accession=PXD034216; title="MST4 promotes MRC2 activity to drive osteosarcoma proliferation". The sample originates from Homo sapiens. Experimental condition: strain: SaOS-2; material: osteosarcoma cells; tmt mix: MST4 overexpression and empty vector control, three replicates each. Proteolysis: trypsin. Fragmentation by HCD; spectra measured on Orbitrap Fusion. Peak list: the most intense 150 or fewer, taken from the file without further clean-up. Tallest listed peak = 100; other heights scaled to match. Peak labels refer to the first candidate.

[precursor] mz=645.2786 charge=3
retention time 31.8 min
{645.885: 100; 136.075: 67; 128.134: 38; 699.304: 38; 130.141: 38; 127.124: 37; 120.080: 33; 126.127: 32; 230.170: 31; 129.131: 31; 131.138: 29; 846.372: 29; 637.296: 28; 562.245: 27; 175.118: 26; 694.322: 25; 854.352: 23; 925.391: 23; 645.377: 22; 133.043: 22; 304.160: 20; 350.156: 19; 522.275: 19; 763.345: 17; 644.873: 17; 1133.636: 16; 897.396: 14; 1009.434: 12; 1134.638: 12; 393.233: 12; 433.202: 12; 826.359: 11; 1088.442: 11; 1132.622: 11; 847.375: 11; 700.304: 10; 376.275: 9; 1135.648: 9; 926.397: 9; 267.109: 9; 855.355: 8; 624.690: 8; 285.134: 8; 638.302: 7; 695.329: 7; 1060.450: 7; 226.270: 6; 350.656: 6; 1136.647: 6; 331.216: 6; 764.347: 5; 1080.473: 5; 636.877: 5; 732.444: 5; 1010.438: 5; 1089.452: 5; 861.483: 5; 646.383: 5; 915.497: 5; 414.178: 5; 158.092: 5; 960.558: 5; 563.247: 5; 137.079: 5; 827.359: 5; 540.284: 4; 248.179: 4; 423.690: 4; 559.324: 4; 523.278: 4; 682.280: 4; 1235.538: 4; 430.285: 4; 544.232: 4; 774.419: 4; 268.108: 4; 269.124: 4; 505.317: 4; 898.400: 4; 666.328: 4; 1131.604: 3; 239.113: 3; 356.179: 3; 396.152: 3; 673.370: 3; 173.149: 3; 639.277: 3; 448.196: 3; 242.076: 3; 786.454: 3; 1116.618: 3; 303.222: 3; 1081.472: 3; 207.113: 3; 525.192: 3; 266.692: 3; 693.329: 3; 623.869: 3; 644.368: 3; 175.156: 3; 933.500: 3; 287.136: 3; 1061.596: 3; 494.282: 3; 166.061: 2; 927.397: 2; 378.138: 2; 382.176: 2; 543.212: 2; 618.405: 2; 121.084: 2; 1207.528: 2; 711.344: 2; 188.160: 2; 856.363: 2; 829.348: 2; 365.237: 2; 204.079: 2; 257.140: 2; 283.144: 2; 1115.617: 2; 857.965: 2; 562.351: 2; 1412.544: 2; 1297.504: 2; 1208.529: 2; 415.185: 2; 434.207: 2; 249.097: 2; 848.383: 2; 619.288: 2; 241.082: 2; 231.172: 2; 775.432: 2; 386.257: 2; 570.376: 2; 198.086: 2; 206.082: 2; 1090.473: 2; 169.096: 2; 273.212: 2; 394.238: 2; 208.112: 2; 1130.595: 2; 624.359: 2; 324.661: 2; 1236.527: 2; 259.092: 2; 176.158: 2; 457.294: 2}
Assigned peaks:
175.12,y1 +R
304.16,y2 +E
433.20,y3 +E
562.25,y4 +E
699.30,y5 +H
350.16,y5(2+)
846.37,y6 +F
423.69,y6(2+)
1009.43,y7 +Y
1080.47,y8 +A
1412.54,y11 +N[Deamidated]GC[Carbamidomethyl]
393.23,b1 +[TMT6plex]-Y
522.28,b2 +E
637.30,b3 +N[Deamidated]
694.32,b4 +G
854.35,b5 +C[Carbamidomethyl]
925.39,b6 +A
158.09,y1-NH3
287.14,y2-NH3
544.23,y4-H2O
682.28,y5-NH3
829.35,y6-NH3
619.29,b3-H2O
365.24,a1
494.28,a2
666.33,a4
826.36,a5
897.40,a6
639.28,precursor-H2O(3+)
239.11,internal HE-CO
241.08,internal EE-H2O
249.10,internal HE-H2O
257.14,internal FH-CO
259.09,internal EE
267.11,internal HE
285.13,internal FH
378.14,internal HEE-H2O
382.18,internal AYF
396.15,internal HEE
414.18,internal FHE
448.20,internal YFH
525.19,internal HEEE
120.08,immonium F
133.04,immonium C(cam)
136.08,immonium Y
230.17,tag ion
126.13,tag reporter
127.12,tag reporter
128.13,tag reporter
129.13,tag reporter
130.14,tag reporter
131.14,tag reporter
121.08,immonium F iso1
137.08,immonium Y iso1
231.17,tag ion iso1
350.66,y5(2+) iso1
394.24,b1 iso1
415.19,internal FHE iso1
434.21,y3 iso1
523.28,b2 iso1
563.25,y4 iso1
638.30,b3 iso1
695.33,b4 iso1
700.30,y5 iso1
827.36,a5 iso1
847.38,y6 iso1
848.38,y6 iso2
855.36,b5 iso1
856.36,b5 iso2
898.40,a6 iso1
926.40,b6 iso1
927.40,b6 iso2
1010.44,y7 iso1
1081.47,y8 iso1
Assignment: [TMT6plex]-YEN[Deamidated]GC[Carbamidomethyl]AYFHEEER
Confidence in the match: 99%
Modifications: a TMT 6/10/11-plex tag on the N-terminus, deamidation on N3 and carbamidomethylation on C5
Theoretical neutral mass: 1932.8151 Da
Intensity explained: 67%
Bond coverage: 12 of 12
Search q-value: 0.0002
Measured neutral mass: 1932.814 Da
Order taken from the database: none